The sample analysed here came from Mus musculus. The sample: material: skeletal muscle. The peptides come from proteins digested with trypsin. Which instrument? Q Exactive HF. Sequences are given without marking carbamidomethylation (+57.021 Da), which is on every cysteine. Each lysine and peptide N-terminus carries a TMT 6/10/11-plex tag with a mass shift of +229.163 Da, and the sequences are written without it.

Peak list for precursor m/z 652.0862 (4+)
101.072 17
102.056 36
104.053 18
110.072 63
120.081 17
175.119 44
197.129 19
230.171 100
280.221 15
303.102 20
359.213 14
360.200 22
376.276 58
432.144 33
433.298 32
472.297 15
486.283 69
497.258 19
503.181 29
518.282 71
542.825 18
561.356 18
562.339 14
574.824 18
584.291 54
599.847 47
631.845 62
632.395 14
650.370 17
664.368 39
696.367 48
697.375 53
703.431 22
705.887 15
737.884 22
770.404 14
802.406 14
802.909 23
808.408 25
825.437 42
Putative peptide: KM[Oxidation]EGDLNEM[Oxidation]EIQLSHANR (confident, 99%)
PTMs: oxidation on M2 and oxidation on M9
Formula: C102[13C]8H183N29[15N]2O37S2
Error: +4.4 ppm
Explained intensity: 54%
Ion assignments: 175.119 y(1), 360.200 y(3), 497.258 y(4), 584.291 y(5), 697.375 y(6), 825.437 y(7), 518.282 b(5) 2+, 574.824 b(6) 2+, 631.845 b(7) 2+, 696.367 b(8) 2+, 808.408 y(7)-NH3, 101.072 Q immonium, 102.056 E immonium, 104.053 M immonium, 110.072 H immonium, 230.171 cleaved tag